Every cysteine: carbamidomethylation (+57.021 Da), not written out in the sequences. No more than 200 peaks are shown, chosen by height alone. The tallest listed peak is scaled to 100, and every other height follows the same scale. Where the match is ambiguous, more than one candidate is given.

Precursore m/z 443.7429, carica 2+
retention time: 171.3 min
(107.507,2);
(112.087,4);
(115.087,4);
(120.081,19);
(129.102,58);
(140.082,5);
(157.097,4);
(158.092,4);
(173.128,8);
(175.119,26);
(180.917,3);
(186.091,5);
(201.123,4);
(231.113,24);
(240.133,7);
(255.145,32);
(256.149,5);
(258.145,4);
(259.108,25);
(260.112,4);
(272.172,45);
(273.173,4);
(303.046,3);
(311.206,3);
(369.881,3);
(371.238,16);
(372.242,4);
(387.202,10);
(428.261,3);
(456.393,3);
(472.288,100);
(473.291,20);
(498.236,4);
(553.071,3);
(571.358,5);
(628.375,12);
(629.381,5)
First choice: [Gln->pyro-Glu]-QFGVTVPR (prob. 99%)
Elemental formula: C41H63N11O11
Monoisotopic mass: 885.4709 Da
Mass error: +0.4 ppm
Explained intensity: 90%
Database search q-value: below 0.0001
Species: Bordetella bronchiseptica
Order taken from the database: Q1-F2
What each peak is:
* 175.12 = y1
* 272.17 = y2
* 371.24 = y3
* 472.29 = y4
* 571.36 = y5
* 628.38 = y6
* 259.11 = b2
* 158.09 = y1-NH3
* 255.15 = y2-NH3
* 498.24 = b5-H2O
* 231.11 = a2
* 129.10 = internal GV-CO
* 157.10 = internal GV
* 173.13 = internal VT-CO
* 201.12 = internal VT
* 240.13 = internal GVT-H2O
* 258.15 = internal GVT
* 112.09 = immonium R-NH3
* 120.08 = immonium F
* 256.15 = y2-NH3 13C
* 260.11 = b2 13C
* 273.17 = y2 13C
* 372.24 = y3 13C
* 473.29 = y4 13C
* 629.38 = y6 13C

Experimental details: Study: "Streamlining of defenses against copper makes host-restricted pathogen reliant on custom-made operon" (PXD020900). Sample from Bordetella bronchiseptica. Sample conditions: material: cells; medium: Stainer-Scholte medium. The proteins had been digested by trypsin. The experiment used Q Exactive as its mass spectrometer.